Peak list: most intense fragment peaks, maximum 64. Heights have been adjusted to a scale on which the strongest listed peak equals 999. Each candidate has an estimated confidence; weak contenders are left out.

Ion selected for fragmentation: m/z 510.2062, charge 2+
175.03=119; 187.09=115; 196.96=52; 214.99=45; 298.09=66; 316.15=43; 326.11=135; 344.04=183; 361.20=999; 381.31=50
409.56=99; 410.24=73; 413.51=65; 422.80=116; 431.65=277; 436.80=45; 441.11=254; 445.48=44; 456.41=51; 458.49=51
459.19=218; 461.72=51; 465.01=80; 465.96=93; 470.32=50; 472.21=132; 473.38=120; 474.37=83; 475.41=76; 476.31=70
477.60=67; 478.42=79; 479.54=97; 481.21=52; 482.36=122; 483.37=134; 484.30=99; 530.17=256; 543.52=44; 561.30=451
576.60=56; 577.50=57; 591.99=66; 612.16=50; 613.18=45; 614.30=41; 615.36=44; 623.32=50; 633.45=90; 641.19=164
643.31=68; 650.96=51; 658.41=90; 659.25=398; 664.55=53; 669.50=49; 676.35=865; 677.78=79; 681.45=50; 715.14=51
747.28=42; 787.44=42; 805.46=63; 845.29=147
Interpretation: (+27.99)-EGEDAEWR
Assignment confidence: 90%
Other possibilities: nothing close
Modified residues: formylation on the N-terminus
Formula: C42H58N12O18
Bond coverage: 7 of 7
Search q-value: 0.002
Measured neutral mass: 1018.398 Da
Ions assigned:
m/z 175.03: y1
m/z 187.09: a2
m/z 196.96: b2-H2O
m/z 214.99: b2
m/z 316.15: a3
m/z 326.11: b3-H2O
m/z 344.04: b3
m/z 361.20: y2
m/z 422.80: y7-H2O^2
m/z 431.65: y7^2
m/z 441.11: b4-H2O
m/z 459.19: b4
m/z 472.21: y3-H2O
m/z 530.17: b5
m/z 561.30: y4
m/z 641.19: b6-H2O
m/z 659.25: b6
m/z 676.35: y5
m/z 845.29: b7

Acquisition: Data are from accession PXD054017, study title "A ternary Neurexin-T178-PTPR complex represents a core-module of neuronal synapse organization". Species in the dataset: Mus musculus and Rattus norvegicus. The sample: material: brain membrane fraction; treatment: affinity purification with anti-TAFA2; method: Orbitrap Elite, CID top10. The peptides come from proteins digested with trypsin. Frag. method: CID. Fragments were measured at unit resolution, so match them within 0.5 m/z.